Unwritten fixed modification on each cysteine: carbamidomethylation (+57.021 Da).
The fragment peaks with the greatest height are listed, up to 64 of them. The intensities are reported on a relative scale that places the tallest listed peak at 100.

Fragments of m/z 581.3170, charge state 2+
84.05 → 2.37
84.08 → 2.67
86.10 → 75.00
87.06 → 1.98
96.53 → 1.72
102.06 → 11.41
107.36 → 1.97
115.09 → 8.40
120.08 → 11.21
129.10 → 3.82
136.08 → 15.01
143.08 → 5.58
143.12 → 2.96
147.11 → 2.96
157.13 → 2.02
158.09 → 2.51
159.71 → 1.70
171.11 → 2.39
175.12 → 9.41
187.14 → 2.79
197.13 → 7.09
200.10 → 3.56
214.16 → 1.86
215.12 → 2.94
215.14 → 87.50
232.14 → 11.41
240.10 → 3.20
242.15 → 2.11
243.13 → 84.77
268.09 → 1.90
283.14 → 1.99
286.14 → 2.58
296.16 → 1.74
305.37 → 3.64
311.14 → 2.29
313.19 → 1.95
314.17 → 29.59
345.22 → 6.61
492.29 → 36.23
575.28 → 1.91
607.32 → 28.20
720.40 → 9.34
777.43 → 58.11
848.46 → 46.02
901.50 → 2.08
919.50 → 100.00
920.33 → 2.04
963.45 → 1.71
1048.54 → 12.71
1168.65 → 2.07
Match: LEAAGLDFIGR (prob. 0.99)
Molecular formula: C52H84N14O16
Theoretical neutral mass: 1160.6190 Da
Precursor mass error: +0.4 ppm
Cleavages seen: 10 of 10
Protein: CTP synthase (BJF96_g10415, A0A2J8DRB2)
Residues: 498-508
Species: Verticillium dahliae
Order not fixed by the main ion series: none
Peak labels: [(919.50, "y9"), (215.14, "a2"), (243.13, "b2"), (86.10, "L/I immonium"), (777.43, "y7"), (848.46, "y8"), (492.29, "y4"), (314.17, "b3"), (607.32, "y5"), (1048.54, "y10"), (102.06, "E immonium"), (232.14, "y2"), (120.08, "F immonium"), (175.12, "y1"), (720.40, "y6"), (115.09, "int. AA-CO"), (345.22, "y3"), (143.08, "int. AA"), (200.10, "int. AAG"), (143.12, "int. GL-CO"), (215.12, "y2-NH3"), (286.14, "int. GLD"), (158.09, "y1-NH3"), (171.11, "int. GL"), (84.05, "E-H2O immonium"), (242.15, "int. AGL"), (296.16, "b3-H2O")]

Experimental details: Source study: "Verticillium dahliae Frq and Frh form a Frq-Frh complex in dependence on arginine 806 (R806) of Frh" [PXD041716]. Organism(s): Verticillium dahliae JR2. Mycelia grown 2 days in simulated xylem medium in light; GFP-trap pull-down; chloroform-methanol extraction; trypsin digestion with RapiGest; StageTip cleanup; LC-MS/MS on Q Exactive HF (HCD); MaxQuant/Perseus label-free analysis. Protease for the digest: trypsin. Data were collected on Q Exactive HF. Multiply charged fragments may be listed at their singly charged m/z, since the data were charge-deconvoluted.